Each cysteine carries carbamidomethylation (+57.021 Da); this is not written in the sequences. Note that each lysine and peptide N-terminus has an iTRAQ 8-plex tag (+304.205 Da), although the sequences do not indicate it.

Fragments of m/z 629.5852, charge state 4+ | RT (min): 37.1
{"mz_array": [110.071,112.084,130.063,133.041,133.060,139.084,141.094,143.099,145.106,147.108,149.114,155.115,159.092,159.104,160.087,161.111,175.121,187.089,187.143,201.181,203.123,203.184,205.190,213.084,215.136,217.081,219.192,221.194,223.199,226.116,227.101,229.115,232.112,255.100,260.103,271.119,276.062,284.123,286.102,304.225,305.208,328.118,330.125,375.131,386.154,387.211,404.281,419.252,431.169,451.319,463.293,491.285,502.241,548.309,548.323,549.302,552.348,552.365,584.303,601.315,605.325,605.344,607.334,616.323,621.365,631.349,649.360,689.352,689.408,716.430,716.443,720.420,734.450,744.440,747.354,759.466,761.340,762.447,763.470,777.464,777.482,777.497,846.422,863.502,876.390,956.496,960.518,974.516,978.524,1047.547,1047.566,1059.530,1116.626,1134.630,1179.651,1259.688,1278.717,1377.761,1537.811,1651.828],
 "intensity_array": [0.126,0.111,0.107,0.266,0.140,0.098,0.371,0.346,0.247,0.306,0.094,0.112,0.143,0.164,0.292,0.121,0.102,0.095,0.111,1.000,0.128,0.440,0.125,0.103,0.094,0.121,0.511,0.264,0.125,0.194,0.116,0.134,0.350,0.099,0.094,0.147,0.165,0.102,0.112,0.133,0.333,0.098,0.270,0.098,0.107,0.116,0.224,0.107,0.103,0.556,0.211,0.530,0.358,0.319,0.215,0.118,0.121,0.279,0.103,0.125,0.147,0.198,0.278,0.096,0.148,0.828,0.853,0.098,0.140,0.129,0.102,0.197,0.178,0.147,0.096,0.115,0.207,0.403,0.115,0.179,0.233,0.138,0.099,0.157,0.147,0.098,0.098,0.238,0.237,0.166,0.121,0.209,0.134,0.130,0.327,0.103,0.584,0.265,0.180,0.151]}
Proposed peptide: WGTLTDCVVMRDPQTK 99%
Modified residues: only the fixed ones
Formula: C95[13C]14H179N29[15N]2O32S2
Mass error: -2.7 ppm
Matched intensity: 36%
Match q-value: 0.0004
Observed mass: 2514.312 Da
Annotated peaks: b3 (649.360), b3-H2O (631.349), y8 (1278.717), y1 (451.319), b1 (491.285), b4 (762.447), VMRD internal (502.241), y7 (1179.651), b2 (548.309), y2 (552.365), y9 (1377.761), b6 (978.524), y4 (777.482), a1 (463.293), y10 (1537.811), a4 (734.450), b5 (863.502), a3 (621.365), b4-H2O (744.440), imm(W) (159.092), y9^2+ (689.408), y4-H2O (759.466), DCV internal (375.131), b6-H2O (960.518)

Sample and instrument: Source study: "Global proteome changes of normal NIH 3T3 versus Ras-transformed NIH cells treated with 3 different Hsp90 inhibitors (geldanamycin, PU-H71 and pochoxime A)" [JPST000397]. Taxon: Mus musculus. The sample: material: cultured fibroblast cells; time: 24 h treatment; medium: DMEM with 10% fetal bovine serum; mixed in run: normal NIH-3T3 and Ras-transformed NIH-3T3 cells treated with vehicle (DMSO), geldanamycin, PU-H71 or pochoxime A. The protease here was trypsin. Instrument | TripleTOF 5600.